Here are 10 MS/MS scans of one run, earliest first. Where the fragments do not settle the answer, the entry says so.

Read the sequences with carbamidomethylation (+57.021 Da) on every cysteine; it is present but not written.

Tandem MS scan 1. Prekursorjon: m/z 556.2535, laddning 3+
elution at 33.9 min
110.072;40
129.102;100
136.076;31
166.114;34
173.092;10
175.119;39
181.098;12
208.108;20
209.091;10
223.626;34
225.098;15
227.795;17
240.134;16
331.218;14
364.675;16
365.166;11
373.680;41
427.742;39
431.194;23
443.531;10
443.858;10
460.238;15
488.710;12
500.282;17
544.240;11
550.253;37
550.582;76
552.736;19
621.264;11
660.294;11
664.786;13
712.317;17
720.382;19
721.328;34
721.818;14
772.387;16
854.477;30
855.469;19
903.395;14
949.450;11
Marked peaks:
  175.119 y1 +R
  331.218 y2 +R
  166.114 y2^2
  223.626 y3^2 +D
  373.680 y6^2 +QGD
  431.194 y7^2 +D
  488.710 y8^2 +D
  552.736 y9^2 +Q
  621.264 y10^2 +H
  664.786 y11^2 +S
  721.328 y12^2 +L
  544.240 y4-NH3
  364.675 y6-H2O^2
  365.166 y6-NH3^2
  712.317 y12-H2O^2
  208.108 b2-H2O
  209.091 b2-NH3
  903.395 b8-H2O
  550.253 prec-H2O^3
  550.582 prec-NH3^3
  225.098 internal-SH
  110.072 H immonium
Matches:
- QPLSHQDDQGDDRR	99%
Formula: C65H103N25O27
Mass error: -4.1 ppm
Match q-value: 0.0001

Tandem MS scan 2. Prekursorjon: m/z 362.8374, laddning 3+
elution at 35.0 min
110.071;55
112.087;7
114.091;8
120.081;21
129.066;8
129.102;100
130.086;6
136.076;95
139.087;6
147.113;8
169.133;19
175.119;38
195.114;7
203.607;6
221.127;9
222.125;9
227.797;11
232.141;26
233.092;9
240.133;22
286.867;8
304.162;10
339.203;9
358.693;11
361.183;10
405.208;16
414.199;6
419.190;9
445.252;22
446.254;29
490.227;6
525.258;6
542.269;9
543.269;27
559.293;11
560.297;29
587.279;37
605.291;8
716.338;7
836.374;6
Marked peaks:
  175.119 y1 +R
  419.190 y3 +ED
  110.071 H immonium
  112.087 R-NH3 immonium
Matches:
- M[Oxidation]IVGNHEDR	40%

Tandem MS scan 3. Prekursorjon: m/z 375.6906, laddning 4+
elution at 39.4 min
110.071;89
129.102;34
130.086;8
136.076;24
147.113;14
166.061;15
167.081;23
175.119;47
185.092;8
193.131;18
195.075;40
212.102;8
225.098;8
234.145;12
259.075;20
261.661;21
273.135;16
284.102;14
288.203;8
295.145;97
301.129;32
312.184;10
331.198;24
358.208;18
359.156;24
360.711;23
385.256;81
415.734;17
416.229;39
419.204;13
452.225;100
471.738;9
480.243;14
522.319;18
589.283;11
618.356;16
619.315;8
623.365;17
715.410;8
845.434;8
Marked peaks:
  175.119 y1 +R
  618.356 y5
  715.410 y6 +P
  358.208 y6^2
  385.256 y3-NH3
  193.131 y3-NH3^2
  359.156 internal-SSPS
  110.071 H immonium
Matches:
- TSHLDGSSPSEVKR	60%

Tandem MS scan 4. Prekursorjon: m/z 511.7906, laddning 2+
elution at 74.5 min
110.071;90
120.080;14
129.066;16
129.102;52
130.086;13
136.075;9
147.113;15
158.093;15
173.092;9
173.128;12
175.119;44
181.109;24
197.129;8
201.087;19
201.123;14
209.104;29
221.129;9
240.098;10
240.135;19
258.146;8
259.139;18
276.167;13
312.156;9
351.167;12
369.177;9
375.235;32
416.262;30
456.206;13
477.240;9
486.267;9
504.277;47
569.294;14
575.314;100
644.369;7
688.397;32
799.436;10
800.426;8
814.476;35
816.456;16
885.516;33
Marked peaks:
  175.119 y1 +R
  416.262 y4 +GLA
  644.369 y6 +LD
  814.476 y8 +GL
  885.516 y9 +A
  209.104 b2 +HA
  158.093 y1-NH3
  181.109 a2
  110.071 H immonium
Matches:
- HAGLLDGLAR	99%
Formula: C44H75N15O13
Mass error: -0.2 ppm
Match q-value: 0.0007
Likely also present: EKESLQQLAEVTR, 3+, precursor 510.94. Ions: b2 258.146, y2 276.167, y3 375.235, y4 504.277, y5 575.314, y6 688.397, y7 816.456

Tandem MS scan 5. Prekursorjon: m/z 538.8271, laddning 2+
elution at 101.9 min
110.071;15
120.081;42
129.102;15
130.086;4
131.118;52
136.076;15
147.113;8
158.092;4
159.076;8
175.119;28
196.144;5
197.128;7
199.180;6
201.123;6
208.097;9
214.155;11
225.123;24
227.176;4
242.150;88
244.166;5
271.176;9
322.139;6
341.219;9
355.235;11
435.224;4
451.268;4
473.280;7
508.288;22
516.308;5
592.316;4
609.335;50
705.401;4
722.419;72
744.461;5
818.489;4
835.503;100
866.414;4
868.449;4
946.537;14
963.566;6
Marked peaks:
  175.119 y1 +R
  451.268 y3 +YL
  508.288 y4 +G
  609.335 y5 +T
  722.419 y6 +L
  835.503 y7 +I
  963.566 y8 +Q
  242.150 b2 +LQ
  355.235 b3 +I
  158.092 y1-NH3
  271.176 y2-NH3
  946.537 y8-NH3
  473.280 y8-H2O^2
  225.123 b2-NH3
  214.155 a2
  159.076 internal-TG
  199.180 internal-IL-CO
  227.176 internal-IL
  322.139 internal-TGY
  435.224 internal-LTGY
  136.076 Y immonium
Matches:
- LQILTGYLR	99%
Formula: C50H85N13O13
Mass error: +0.6 ppm
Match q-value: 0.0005

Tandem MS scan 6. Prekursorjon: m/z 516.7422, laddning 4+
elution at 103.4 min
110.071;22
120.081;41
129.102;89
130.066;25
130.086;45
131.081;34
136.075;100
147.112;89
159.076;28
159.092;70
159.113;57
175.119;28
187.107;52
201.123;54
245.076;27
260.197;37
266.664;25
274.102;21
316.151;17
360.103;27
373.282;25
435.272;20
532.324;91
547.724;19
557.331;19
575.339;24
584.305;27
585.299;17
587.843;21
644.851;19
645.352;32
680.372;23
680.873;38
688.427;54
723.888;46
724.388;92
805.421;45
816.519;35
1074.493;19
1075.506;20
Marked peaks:
  175.119 y1 +R
  435.272 y3 +LF
  532.324 y4 +P
  266.664 y4^2
  585.299 y9-NH3^2
  547.724 b9-H2O^2
  110.071 H immonium
  120.081 F immonium
  136.075 Y immonium
  159.092 W immonium
Matches:
- EHVSHCQFSAWYPLFR	60%
Likely also present: VSADEDLKLSDLLK, 3+, precursor 515.95. Ions: y1 147.112, b2 187.107, y2 260.197, y3 373.282, y5 575.339, y6 688.427, y7 816.519

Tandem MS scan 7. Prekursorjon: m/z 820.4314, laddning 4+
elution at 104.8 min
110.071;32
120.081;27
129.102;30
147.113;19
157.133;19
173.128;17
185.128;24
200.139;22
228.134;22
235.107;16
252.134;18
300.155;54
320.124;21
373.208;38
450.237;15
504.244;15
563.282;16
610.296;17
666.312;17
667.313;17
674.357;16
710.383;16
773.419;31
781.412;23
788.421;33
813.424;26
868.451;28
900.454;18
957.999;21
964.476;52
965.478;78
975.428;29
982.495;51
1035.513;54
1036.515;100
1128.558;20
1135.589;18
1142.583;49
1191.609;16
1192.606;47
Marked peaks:
  147.113 y1 +K
  373.208 y3 +PE
  710.383 y6 +SLH
  781.412 y7 +A
  868.451 y8 +S
  982.495 y9 +N
  813.424 b8
  900.454 b9 +S
  1142.583 b11 +LE
  957.999 b18^2
  129.102 y1-H2O
  964.476 y9-H2O
  173.128 a2
  200.139 internal-IN-CO
  228.134 internal-IN
  235.107 internal-SF
  110.071 H immonium
  120.081 F immonium
Matches:
- SIAFHSAVSLEPIKSFEAPATINSASLHPEK	90%
Formula: C148H232N38O46
Mass error: -0.5 ppm
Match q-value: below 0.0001
Likely also present: LADFGVAGQLTDTMAK, 2+, precursor 819.41. Ions: b2 185.128, b3 300.155, y4 450.237, b5 504.244, y6 666.312, y10 1035.513, y12 1191.609

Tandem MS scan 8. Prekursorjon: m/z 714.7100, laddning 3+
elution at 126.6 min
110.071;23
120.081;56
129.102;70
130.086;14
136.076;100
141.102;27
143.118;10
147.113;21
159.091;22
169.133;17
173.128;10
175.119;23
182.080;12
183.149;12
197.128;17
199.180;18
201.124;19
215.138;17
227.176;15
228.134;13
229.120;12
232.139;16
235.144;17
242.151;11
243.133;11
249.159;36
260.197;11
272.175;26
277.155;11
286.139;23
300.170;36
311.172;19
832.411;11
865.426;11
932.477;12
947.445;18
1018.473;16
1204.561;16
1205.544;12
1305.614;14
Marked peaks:
  175.119 y1 +R
  232.139 y2 +G
  832.411 y7
  947.445 y8 +D
  1018.473 y9 +A
  1204.561 y10 +W
  1305.614 y11 +T
  300.170 b2 +LW
  272.175 a2
  311.172 internal-PVN
  159.091 W immonium
Matches:
- LWLPVNLTWADLEDKDGR at M+1	90%
Formula: C98H149N25O29

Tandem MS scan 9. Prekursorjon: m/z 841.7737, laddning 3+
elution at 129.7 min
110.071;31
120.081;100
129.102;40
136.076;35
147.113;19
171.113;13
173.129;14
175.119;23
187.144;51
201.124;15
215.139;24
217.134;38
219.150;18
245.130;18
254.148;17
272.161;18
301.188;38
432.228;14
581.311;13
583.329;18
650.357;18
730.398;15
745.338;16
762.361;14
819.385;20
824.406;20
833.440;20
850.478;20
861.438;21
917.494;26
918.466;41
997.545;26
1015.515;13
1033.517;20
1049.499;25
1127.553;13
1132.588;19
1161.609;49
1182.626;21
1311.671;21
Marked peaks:
  147.113 y1 +K
  301.188 y3 +PG
  432.228 y4 +M
  917.494 y9
  1161.609 y11 +PF
  581.311 y11^2
  215.139 b2 +TL
  1033.517 b9
  1132.588 b10 +V
  129.102 y1-H2O
  1015.515 b9-H2O
  187.144 a2
  173.129 internal-LS-CO
  201.124 internal-LS
  217.134 internal-PF-CO
  245.130 internal-PF
  583.329 internal-PFGPLA
  120.081 F immonium
  136.076 Y immonium
Matches:
- TLPDKLSYDVMVPFGPLAFMPGK	90%
Formula: C119H183N25O31S2
Mass error: +1.6 ppm
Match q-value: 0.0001

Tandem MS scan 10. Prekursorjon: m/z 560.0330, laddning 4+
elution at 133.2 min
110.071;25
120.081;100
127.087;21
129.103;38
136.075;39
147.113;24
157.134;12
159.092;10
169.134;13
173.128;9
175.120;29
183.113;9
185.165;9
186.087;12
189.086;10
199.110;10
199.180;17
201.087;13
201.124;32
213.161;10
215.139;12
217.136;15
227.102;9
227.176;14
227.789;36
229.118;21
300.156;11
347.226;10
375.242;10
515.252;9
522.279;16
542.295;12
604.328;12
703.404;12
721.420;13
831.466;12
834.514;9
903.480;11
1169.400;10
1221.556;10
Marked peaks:
  147.113 y1 +K
  347.226 y3 +LS
  604.328 y5 +EQ
  703.404 y6 +V
  903.480 y8 +AE
  1221.556 b11
  129.103 y1-H2O
  300.156 internal-AEV
  120.081 F immonium
Matches:
- AMDFDRDVLSALAEVEQLSK	90%
Formula: C96H157N25O34S
Mass error: -0.7 ppm
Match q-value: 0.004

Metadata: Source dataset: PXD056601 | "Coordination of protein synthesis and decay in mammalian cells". The sample was taken from Mus musculus. Digestion was done with trypsin. Precursors were fragmented using HCD; instrument: Orbitrap Exploris 480.